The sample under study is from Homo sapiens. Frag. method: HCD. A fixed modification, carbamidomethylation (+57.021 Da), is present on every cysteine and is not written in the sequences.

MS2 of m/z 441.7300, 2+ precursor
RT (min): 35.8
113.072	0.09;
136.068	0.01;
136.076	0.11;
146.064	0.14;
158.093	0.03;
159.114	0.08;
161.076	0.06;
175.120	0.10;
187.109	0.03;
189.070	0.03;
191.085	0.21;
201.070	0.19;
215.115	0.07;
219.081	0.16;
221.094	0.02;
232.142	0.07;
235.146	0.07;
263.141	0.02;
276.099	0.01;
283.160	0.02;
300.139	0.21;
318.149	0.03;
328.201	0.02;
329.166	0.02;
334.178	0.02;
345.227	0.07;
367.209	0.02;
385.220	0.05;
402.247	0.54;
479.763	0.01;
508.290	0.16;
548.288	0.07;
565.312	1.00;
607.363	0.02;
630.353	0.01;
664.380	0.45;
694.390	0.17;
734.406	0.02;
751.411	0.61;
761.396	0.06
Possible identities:
- MSVYGLGR (0.99)
Modified residues: none | Monoisotopic mass: 881.4429 Da | Mass error: +2.9 ppm | Bonds covered: 7 of 7 | Observed mass: 881.445 Da | Order taken from the database: none
Fragment annotation: {"136.076": "Y immonium", "158.093": "y(1)-NH3", "159.114": "int. SV-CO", "175.120": "y(1)", "187.109": "int. SV", "191.085": "a(2)", "201.070": "b(2)-H2O", "215.115": "y(2)-NH3", "219.081": "b(2)", "221.094": "int. YG", "232.142": "y(2)", "235.146": "int. VY-CO", "263.141": "int. VY", "283.160": "y(5)²⁺", "300.139": "b(3)-H2O", "318.149": "b(3)", "328.201": "y(3)-NH3", "334.178": "int. YGL", "345.227": "y(3)", "367.209": "y(7)-H2O²⁺", "385.220": "y(4)-NH3", "402.247": "y(4)", "548.288": "y(5)-NH3", "565.312": "y(5)", "664.380": "y(6)", "751.411": "y(7)"}